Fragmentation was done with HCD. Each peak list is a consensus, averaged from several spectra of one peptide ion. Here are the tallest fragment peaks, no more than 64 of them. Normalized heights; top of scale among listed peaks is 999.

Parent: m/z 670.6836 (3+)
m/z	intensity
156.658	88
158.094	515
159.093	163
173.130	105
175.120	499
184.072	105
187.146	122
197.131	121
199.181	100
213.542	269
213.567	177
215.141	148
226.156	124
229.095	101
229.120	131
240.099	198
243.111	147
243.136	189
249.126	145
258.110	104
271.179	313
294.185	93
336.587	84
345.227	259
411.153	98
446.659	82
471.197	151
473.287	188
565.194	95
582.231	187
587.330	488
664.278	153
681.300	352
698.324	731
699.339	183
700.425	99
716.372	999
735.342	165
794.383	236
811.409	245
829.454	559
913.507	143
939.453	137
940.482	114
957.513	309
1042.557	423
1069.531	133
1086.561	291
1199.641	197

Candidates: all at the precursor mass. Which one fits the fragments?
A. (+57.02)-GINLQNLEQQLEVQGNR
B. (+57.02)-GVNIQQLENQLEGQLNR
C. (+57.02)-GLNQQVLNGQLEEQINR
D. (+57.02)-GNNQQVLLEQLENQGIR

D
Matched b and y ions per candidate: 2 for A, 6 for B, 2 for C and 13 for D.

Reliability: near certain, 99%
Assignments: 158.09: y1-NH3, 175.12: y1, 215.14: internal LE-CO, 229.10: b2, 240.10: internal EQ-H2O, 243.11: internal NQ, 243.14: internal LE, 258.11: internal EQ, 271.18: y2-NH3, 345.23: y3, 471.20: b4, 473.29: y4, 582.23: b5-NH3, 587.33: y5, 681.30: b6-NH3, 698.32: b6, 699.34: y6-NH3, 716.37: y6, 794.38: b7-NH3, 811.41: b7, 829.45: y7, 940.48: y8-NH3, 957.51: y8, 1069.53: y9-NH3, 1086.56: y9, 1199.64: y10